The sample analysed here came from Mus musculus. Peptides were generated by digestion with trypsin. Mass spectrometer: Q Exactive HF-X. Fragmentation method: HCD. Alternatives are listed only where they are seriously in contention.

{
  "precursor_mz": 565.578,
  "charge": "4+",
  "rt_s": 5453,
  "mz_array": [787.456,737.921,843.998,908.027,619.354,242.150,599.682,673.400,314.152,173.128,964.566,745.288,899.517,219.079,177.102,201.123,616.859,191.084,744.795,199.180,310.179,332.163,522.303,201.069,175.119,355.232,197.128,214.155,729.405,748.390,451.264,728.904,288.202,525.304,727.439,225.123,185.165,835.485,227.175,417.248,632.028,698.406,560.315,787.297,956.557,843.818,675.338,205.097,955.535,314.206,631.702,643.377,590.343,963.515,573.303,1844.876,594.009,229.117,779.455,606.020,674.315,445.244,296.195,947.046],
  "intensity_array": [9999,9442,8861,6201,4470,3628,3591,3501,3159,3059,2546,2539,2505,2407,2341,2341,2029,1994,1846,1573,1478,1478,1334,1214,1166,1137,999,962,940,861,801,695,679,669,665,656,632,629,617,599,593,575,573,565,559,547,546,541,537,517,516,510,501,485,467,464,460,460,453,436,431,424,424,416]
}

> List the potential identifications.
  MSLLQLVEILRSKEPAYIR: confident

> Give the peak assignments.
173.128 -> internal-SL-CO, 175.119 -> y1+, 191.084 -> a2+, 199.180 -> internal-LL-CO, 201.069 -> b2-H2O+, 201.123 -> internal-SL, 214.155 -> internal-LQ-CO, 219.079 -> b2+, 227.175 -> internal-LL, 229.117 -> internal-VE, 242.150 -> internal-LQ, 288.202 -> y2+, 296.195 -> internal-SLL-H2O, 310.179 -> y5++, 314.152 -> b3-H2O+, 314.206 -> internal-SLL, 332.163 -> b3+, 355.232 -> internal-LLQ, 417.248 -> a4+, 445.244 -> b4+, 451.264 -> y3+, 522.303 -> y4+, 525.304 -> y13+++, 560.315 -> y9++, 573.303 -> b5+, 616.859 -> y10++, 619.354 -> y5+, 643.377 -> y16+++, 673.400 -> y11++, 728.904 -> y12-H2O++, 729.405 -> y12-NH3++, 737.921 -> y12++, 748.390 -> y6+, 787.456 -> y13++, 835.485 -> y14-NH3++, 843.998 -> y14++, 899.517 -> y15-NH3++, 908.027 -> y15++, 963.515 -> y8+, 964.566 -> y16++

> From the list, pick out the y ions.
y1, y2, y3, y4, y5, y6, y8, y9, y10, y11, y12, y13, y14, y15 and y16.